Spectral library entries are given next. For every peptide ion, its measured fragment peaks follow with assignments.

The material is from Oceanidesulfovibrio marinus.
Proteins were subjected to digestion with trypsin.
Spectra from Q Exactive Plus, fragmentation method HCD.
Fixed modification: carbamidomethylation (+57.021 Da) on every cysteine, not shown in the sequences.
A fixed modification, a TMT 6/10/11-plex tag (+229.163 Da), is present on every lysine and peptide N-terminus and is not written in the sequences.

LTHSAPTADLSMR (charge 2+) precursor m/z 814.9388
m/z 175.119: 38 <y1+>
m/z 176.159: 6
m/z 230.170: 56 <cleaved tag>
m/z 248.180: 26
m/z 299.061: 11
m/z 315.259: 24 <a1+>
m/z 343.253: 62 <b1+>
m/z 355.069: 17
m/z 376.276: 9
m/z 444.301: 39 <b2+>
m/z 506.275: 100 <y4+>
m/z 553.367: 7 <a3+>
m/z 562.300: 17 <b9++>
m/z 581.360: 21 <b3+>
m/z 640.852: 14
m/z 653.351: 9 <b11-H2O++>
m/z 668.391: 22 <b4+>
m/z 690.389: 7
m/z 716.452: 8
m/z 724.899: 19
m/z 739.430: 29 <b5+>
m/z 761.892: 39
m/z 781.920: 9
m/z 782.421: 10
m/z 782.923: 57
m/z 792.921: 16
m/z 805.930: 30 <parent-H2O++>
m/z 890.440: 28 <y8+>
m/z 927.548: 12
m/z 961.479: 18 <y9+>
m/z 1048.510: 25 <y10+>
m/z 1123.594: 31 <b9+>
m/z 1185.569: 19 <y11+>
m/z 1286.615: 26 <y12+>
m/z 1399.701: 6
m/z 1470.736: 10
m/z 1471.739: 13
m/z 1472.749: 13
m/z 1473.747: 14
m/z 1474.747: 17
Estimated probability: 99%